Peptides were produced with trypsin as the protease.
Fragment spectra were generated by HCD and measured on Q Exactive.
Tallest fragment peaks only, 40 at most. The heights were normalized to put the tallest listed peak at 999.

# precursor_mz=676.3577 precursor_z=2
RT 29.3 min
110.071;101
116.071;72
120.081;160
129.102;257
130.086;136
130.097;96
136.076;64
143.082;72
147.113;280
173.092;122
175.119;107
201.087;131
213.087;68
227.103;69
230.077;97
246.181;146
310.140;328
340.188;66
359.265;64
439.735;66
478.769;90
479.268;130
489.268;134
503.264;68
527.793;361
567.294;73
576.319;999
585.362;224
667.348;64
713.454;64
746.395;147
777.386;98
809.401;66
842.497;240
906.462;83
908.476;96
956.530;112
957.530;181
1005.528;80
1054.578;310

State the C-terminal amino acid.
That is lysine (K).

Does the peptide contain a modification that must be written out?
The answer is yes: deamidation on N5.

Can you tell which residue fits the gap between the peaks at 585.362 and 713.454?
A difference of 128.092 is observed; it matches lysine (K), residue mass 128.095.

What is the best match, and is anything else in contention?
EAPPN[Deamidated]EKPEIVK
Match confidence: 98%
Alternatives: none found

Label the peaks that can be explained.
129.102: y1-H2O
130.086: y1-NH3
147.113: y1
173.092: a2
201.087: b2
213.087: internal PN[Deamidated]
227.103: internal PE
246.181: y2
310.140: internal PPN[Deamidated]
340.188: internal PEI
359.265: y3
479.268: y8^2+
527.793: y9^2+
576.319: y10^2+
585.362: y5
667.348: precursor-H2O^2+
713.454: y6
842.497: y7
957.530: y8
1054.578: y9

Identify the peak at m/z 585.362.
The annotation at m/z 585.362 is y5, which stands for the last 5 residues (PEIVK), charge 1+.